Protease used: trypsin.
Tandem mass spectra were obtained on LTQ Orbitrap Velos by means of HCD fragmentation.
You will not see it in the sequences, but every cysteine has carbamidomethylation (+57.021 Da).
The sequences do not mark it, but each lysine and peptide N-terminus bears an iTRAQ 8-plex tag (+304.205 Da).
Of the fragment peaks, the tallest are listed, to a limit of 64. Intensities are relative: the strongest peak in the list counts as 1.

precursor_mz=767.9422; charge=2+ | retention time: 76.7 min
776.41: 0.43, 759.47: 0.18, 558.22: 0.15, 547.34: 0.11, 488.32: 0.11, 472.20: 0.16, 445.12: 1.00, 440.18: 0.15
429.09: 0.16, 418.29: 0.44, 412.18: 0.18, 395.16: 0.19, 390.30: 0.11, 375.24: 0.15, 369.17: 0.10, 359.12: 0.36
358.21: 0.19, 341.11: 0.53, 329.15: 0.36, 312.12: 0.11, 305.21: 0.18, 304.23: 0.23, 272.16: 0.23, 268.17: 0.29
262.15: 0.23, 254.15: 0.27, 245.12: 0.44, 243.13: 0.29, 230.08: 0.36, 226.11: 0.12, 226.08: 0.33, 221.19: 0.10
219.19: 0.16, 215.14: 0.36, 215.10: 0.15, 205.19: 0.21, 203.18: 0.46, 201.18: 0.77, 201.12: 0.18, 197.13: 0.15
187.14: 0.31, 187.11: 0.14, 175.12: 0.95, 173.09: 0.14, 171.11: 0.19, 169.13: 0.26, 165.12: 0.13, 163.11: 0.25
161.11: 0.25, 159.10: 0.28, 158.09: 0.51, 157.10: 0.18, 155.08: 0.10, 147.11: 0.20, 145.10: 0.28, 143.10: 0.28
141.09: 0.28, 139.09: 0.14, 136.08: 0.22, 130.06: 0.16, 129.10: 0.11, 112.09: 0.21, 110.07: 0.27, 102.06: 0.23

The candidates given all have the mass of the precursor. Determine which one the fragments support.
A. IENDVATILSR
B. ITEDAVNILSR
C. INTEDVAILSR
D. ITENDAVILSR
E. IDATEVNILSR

Option: A; peptide: IENDVATILSR. Matching the b and y ions to the spectrum gives 8 for A, 5 for B, 5 for C, 5 for D and 5 for E.

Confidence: very high
Peak assignments:
| m/z | ion |
|---|---|
| 102.06 | imm. E |
| 112.09 | imm. R-NH3 |
| 158.09 | y1-NH3 |
| 175.12 | y1 |
| 245.12 | y2-NH3 |
| 254.15 | internal-VAT-H2O |
| 262.15 | y2 |
| 272.16 | internal-VAT |
| 305.21 | intact tag |
| 329.15 | internal-NDV |
| 341.11 | internal-END-H2O |
| 358.21 | y3-NH3 |
| 359.12 | internal-END |
| 375.24 | y3 |
| 390.30 | a1 |
| 418.29 | b1 |
| 488.32 | y4 |
| 547.34 | b2 |
| 759.47 | y7 |
| 776.41 | b4 |